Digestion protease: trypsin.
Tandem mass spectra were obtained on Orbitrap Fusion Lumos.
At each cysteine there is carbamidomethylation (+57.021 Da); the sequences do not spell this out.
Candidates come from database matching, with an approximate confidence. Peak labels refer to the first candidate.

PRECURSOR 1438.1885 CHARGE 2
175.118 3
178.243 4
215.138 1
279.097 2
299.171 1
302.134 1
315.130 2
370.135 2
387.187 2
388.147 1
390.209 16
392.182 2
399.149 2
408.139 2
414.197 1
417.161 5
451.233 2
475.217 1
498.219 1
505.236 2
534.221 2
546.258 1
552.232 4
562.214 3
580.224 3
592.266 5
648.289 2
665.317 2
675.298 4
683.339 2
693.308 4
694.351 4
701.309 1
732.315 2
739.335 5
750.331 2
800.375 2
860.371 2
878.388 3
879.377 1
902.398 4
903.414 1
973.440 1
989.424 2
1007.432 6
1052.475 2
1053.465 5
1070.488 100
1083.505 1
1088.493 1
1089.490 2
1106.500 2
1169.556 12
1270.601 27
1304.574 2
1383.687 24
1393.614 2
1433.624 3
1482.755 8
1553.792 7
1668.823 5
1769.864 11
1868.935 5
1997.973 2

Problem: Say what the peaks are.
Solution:
m/z 175.118: y1
m/z 390.209: y3
m/z 505.236: y4
m/z 592.266: y5
m/z 739.335: y6
m/z 902.398: y7
m/z 973.440: y8
m/z 1070.488: y9
m/z 1169.556: y10
m/z 1270.601: y11
m/z 1383.687: y12
m/z 1482.755: y13
m/z 1553.792: y14
m/z 1668.823: y15
m/z 1769.864: y16
m/z 1868.935: y17
m/z 1997.973: y18
m/z 302.134: b3
m/z 417.161: b4
m/z 580.224: b5
m/z 693.308: b6
m/z 750.331: b7
m/z 878.388: b8
m/z 1007.432: b9
m/z 1106.500: b10
m/z 1393.614: b13
m/z 1052.475: y9-H2O
m/z 1053.465: y9-NH3
m/z 399.149: b4-H2O
m/z 562.214: b5-H2O
m/z 675.298: b6-H2O
m/z 732.315: b7-H2O
m/z 860.371: b8-H2O
m/z 989.424: b9-H2O
m/z 1088.493: b10-H2O
m/z 552.232: a5
m/z 665.317: a6
m/z 215.138: IT internal
m/z 279.097: DY internal
m/z 299.171: LGQ internal
m/z 315.130: GQE internal
m/z 387.187: VTDA internal
m/z 392.182: DYL internal
m/z 408.139: EDY internal
m/z 414.197: GQEV internal
m/z 1089.490: b10-H2O isotope

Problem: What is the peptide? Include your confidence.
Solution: TAEDYLGQEVTDAVITVPAYFSDSQR (high, 99%)

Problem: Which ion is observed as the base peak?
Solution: mz=1070.488; ion=y9; description=the last 9 residues (PAYFSDSQR), charge 1+

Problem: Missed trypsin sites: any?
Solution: There are none.